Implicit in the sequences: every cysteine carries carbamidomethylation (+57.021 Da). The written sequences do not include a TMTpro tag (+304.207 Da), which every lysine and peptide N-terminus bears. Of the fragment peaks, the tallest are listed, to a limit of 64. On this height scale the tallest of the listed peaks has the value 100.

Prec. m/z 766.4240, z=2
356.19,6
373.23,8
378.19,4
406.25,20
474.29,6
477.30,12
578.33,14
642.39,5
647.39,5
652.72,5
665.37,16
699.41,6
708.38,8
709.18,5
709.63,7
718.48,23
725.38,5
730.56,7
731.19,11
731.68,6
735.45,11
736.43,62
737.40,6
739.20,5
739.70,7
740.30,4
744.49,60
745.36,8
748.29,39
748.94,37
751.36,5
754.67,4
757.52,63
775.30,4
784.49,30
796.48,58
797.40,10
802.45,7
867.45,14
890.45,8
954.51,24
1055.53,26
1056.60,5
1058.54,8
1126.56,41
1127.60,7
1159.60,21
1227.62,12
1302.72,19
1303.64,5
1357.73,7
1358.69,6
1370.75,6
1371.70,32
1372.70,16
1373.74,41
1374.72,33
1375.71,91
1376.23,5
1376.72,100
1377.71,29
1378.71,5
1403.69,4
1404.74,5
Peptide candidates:
#1 TATSAPGPATPTR (confident)
PTMs: only the fixed ones
Chemical formula: C59[13C]7H111N17[15N]2O22
Monoisotopic mass: 1530.8327 Da
Error: +0.5 ppm
Organism: Streptomyces formicae
Neutral mass: 1530.833 Da
Residues the ladder does not order: P8-A9, P11-T12
Peak identities:
356.19 y3-NH3
373.23 y3
378.19 a1
406.25 b1
474.29 y4
477.30 b2
578.33 b3
642.39 y6
647.39 b4-H2O
665.37 b4
699.41 y7
708.38 a5
718.48 b5-H2O
736.43 b5
737.40 b5+i
757.52 prec-H2O^2
796.48 y8
797.40 y8+i
867.45 y9
890.45 b7
954.51 y10
1055.53 y11
1056.60 y11+i
1058.54 b9
1126.56 y12
1127.60 y12+i
1159.60 b10
1357.73 b12
1358.69 b12+i

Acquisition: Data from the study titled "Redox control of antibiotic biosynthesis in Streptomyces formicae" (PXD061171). Sample species: Streptomyces formicae. Recorded for this sample: material: whole-cell biomass; medium: SFM agar; time: 5 days growth. The digest was prepared with trypsin. Fragmentation by CID; spectra measured on Orbitrap Eclipse. The fragment scans are low resolution (about ±0.5 m/z).